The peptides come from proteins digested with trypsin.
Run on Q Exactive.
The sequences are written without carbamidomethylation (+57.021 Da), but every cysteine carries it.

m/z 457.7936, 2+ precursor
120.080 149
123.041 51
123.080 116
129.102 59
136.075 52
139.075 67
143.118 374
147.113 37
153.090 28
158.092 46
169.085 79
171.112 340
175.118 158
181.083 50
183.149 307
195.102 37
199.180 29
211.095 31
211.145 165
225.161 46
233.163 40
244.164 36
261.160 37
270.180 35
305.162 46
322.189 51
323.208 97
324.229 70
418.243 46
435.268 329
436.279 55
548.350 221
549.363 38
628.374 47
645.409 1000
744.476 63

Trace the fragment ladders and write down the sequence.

The precursor, m/z 457.7936 with charge state 2+, has neutral mass 913.573 Da.

y-ion series, C-terminus onward, starting at 19.018 (water plus a proton):
y1 175.118: +156.100 = R
y2 322.189: +147.071 = F
y3 435.268: +113.079 = L/I
y4 548.350: +113.082 = L/I
y5 645.409: +97.059 = P
y6 744.476: +99.067 = V
From the last y ion to the whole peptide (MH+): 170.10 = possibly A + V, or G + L/I (order not shown)

Here is the b series, read from the N-terminus and starting from a proton (1.007):
b2 171.112: +170.105 = possibly A + V, or G + L/I (order not shown)
b3 270.180: +99.068 = V

Sequence with mass gaps: <gap 170.105>VPLLFR. Each L may be isoleucine.

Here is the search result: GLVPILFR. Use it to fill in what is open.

Gap 170.105 -> GL (170.106)
Its calculated mass is 913.575 Da, and the precursor gives 913.573.

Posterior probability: 99%
Annotated peaks:
* 175.118 = y1
* 322.189 = y2
* 435.268 = y3
* 548.350 = y4
* 645.409 = y5
* 323.208 = y5^2
* 744.476 = y6
* 171.112 = b2
* 270.180 = b3
* 158.092 = y1-NH3
* 305.162 = y2-NH3
* 418.243 = y3-NH3
* 628.374 = y5-NH3
* 143.118 = a2
* 183.149 = internal-PI-CO
* 211.145 = internal-PI
* 233.163 = internal-LF-CO
* 261.160 = internal-LF
* 324.229 = internal-PIL
* 120.080 = Imm-F